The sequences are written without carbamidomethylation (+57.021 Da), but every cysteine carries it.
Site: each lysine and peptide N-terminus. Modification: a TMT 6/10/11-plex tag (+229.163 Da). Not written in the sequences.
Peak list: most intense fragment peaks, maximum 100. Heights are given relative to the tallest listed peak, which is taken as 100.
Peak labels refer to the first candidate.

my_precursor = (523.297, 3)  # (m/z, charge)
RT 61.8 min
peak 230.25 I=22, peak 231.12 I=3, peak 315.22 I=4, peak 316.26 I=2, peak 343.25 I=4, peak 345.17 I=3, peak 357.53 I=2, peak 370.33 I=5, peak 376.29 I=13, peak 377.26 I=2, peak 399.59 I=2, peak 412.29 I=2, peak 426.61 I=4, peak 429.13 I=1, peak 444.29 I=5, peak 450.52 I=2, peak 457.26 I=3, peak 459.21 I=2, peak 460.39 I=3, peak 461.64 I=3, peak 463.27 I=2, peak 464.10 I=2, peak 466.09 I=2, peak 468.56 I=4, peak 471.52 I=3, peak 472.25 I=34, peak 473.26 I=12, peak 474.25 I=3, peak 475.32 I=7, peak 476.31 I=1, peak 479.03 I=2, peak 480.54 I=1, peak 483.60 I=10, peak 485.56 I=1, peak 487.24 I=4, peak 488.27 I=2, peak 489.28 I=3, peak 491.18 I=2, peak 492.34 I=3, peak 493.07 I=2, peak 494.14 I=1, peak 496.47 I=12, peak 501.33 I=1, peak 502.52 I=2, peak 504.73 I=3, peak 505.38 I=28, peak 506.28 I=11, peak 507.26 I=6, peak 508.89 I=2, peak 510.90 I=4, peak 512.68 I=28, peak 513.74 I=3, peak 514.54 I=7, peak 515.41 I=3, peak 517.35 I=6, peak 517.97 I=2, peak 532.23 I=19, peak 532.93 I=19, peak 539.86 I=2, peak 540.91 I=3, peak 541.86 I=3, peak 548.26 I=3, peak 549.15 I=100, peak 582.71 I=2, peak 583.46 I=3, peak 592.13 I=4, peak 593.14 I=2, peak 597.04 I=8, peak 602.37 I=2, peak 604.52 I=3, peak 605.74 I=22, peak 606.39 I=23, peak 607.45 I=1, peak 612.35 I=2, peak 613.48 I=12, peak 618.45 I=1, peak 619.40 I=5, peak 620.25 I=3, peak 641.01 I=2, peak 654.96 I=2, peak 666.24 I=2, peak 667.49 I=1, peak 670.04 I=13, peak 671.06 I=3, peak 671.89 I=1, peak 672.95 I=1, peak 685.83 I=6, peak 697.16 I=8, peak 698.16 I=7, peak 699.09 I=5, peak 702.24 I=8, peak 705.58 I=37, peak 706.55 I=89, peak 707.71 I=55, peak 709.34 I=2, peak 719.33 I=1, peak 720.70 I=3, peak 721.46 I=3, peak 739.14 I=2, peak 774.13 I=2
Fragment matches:
m/z 376.29: y1 +K
m/z 505.38: y2 +E
m/z 549.15: y7++
m/z 613.48: y8++ +E
m/z 343.25: b1 +I
m/z 472.25: b2 +E
m/z 619.40: b3 +F
m/z 532.23: b7++
m/z 377.26: y1 13C
m/z 473.26: b2 13C
m/z 506.28: y2 13C
m/z 620.25: b3 13C
Candidates:
#1 IEFPLPDEK with a sodium ion in place of a proton (+21.982 Da); the site is not settled (90%)
Precursor neutral mass: 1566.869 Da

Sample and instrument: Sample source (organism): Homo sapiens. The sample was digested using trypsin. Dissociation method: CID. Fragment masses are of low resolution, good to about 0.5 m/z.